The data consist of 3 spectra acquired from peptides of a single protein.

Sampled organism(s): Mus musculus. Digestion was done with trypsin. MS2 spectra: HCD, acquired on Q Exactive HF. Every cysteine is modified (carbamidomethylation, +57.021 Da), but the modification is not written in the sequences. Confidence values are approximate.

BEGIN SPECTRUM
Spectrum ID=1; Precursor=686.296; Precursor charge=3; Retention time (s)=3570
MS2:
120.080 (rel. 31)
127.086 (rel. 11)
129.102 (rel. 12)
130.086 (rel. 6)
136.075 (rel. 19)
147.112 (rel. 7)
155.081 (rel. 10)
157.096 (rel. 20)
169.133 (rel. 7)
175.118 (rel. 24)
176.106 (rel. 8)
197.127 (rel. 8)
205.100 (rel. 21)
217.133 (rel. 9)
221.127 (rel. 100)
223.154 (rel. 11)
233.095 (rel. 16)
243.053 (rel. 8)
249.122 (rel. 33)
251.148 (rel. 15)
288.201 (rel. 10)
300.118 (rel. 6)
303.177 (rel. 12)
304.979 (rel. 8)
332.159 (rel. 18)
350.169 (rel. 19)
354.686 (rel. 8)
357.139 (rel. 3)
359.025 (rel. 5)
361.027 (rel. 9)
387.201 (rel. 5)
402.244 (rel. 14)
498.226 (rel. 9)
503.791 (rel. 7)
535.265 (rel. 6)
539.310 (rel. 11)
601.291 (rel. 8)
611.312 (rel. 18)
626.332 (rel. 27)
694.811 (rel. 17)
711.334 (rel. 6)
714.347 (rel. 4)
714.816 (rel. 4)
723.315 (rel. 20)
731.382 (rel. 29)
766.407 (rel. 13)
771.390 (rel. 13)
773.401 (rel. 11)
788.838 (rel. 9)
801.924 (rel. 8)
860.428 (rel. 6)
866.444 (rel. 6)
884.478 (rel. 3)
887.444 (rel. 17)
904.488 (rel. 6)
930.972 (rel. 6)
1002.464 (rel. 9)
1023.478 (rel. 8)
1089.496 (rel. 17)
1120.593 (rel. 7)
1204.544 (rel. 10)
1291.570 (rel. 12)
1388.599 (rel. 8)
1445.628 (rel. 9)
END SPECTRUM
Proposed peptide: TFTMMGPSDSDNFSHNLR
Probability correct: 0.99
Annotated peaks: 175.12: y1 | 288.20: y2 | 402.24: y3 | 539.31: y4 | 626.33: y5 | 773.40: y6 | 387.20: y6²⁺ | 887.44: y7 | 1002.46: y8 | 1089.50: y9 | 1204.54: y10 | 1291.57: y11 | 1388.60: y12 | 694.81: y12²⁺ | 1445.63: y13 | 723.32: y13²⁺ | 788.84: y14²⁺ | 249.12: b2 | 350.17: b3 | 714.82: y13-NH3²⁺ | 332.16: b3-H2O | 221.13: a2 | 127.09: internal-GP-CO | 155.08: internal-GP | 205.10: internal-TM-CO | 233.10: internal-TM | 300.12: internal-PSD | 357.14: internal-GPSD | 120.08: immonium F

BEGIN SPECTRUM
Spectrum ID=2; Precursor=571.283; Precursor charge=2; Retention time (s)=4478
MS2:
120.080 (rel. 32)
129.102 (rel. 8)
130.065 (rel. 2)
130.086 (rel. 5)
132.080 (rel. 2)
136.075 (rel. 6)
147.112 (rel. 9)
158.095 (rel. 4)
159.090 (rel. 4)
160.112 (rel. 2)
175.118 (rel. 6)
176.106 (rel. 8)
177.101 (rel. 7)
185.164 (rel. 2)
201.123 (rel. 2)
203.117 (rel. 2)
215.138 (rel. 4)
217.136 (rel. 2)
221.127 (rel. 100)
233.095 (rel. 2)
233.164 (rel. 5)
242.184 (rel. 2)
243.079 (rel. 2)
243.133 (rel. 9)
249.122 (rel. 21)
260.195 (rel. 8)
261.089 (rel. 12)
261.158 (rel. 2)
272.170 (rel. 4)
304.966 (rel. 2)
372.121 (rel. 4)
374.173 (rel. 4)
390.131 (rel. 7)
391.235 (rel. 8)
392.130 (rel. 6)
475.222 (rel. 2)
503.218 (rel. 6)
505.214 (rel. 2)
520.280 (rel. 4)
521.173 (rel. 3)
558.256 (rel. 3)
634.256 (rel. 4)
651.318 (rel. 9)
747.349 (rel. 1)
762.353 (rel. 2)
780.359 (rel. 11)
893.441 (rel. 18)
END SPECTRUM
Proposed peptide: TFLEMEMLK
Probability correct: 0.99
Annotated peaks: 147.11: y1 | 260.20: y2 | 391.24: y3 | 520.28: y4 | 651.32: y5 | 780.36: y6 | 893.44: y7 | 249.12: b2 | 129.10: y1-H2O | 130.09: y1-NH3 | 242.18: y2-H2O | 762.35: y6-H2O | 221.13: a2 | 215.14: internal-LE-CO | 233.10: internal-EM-CO | 233.16: internal-FL-CO | 243.08: internal-EM-H2O | 243.13: internal-LE | 261.09: internal-EM | 261.16: internal-FL | 372.12: internal-EME-H2O | 374.17: internal-LEM | 390.13: internal-EME | 392.13: internal-MEM | 503.22: internal-LEME | 505.21: internal-MEML | 521.17: internal-EMEM | 120.08: immonium F

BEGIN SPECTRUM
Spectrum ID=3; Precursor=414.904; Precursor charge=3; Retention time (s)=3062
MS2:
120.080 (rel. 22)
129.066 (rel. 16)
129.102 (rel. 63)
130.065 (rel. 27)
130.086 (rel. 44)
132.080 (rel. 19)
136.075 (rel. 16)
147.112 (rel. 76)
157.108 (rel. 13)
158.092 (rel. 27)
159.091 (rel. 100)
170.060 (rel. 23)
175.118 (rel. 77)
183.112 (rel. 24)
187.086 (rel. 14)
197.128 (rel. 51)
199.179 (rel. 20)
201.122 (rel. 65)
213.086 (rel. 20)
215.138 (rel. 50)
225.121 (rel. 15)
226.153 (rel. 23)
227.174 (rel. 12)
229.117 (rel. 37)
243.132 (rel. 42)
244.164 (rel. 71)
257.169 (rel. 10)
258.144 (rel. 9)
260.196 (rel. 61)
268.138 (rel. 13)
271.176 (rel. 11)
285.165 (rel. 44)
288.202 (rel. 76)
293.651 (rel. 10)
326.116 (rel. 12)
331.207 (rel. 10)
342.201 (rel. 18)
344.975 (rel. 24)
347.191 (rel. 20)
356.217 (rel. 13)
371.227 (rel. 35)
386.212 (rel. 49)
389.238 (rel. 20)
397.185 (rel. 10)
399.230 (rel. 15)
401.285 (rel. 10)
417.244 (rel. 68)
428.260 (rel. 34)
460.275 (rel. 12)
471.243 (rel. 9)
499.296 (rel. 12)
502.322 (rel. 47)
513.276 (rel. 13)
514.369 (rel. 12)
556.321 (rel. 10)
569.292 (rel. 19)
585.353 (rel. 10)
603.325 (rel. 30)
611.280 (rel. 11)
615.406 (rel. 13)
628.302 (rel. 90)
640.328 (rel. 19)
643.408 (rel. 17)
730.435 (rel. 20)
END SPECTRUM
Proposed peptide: RQEVDILELK
Probability correct: 0.99
Annotated peaks: 147.11: y1 | 260.20: y2 | 389.24: y3 | 502.32: y4 | 615.41: y5 | 730.44: y6 | 285.17: b2 | 513.28: b4 | 628.30: b5 | 129.10: y1-H2O | 130.09: y1-NH3 | 371.23: y3-H2O | 268.14: b2-NH3 | 397.19: b3-NH3 | 611.28: b5-NH3 | 257.17: a2 | 386.21: a3 | 342.20: internal-DIL | 356.22: internal-ILE | 471.24: internal-DILE

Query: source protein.
Kinesin-like protein KIF15 (Kif15, Q6P9L6).

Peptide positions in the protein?
TFTMMGPSDSDNFSHNLR (116-133), RQEVDILELK (1035-1044), TFLEMEMLK (1322-1330).

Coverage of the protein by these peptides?
They cover 37 of 1387 residues (3%).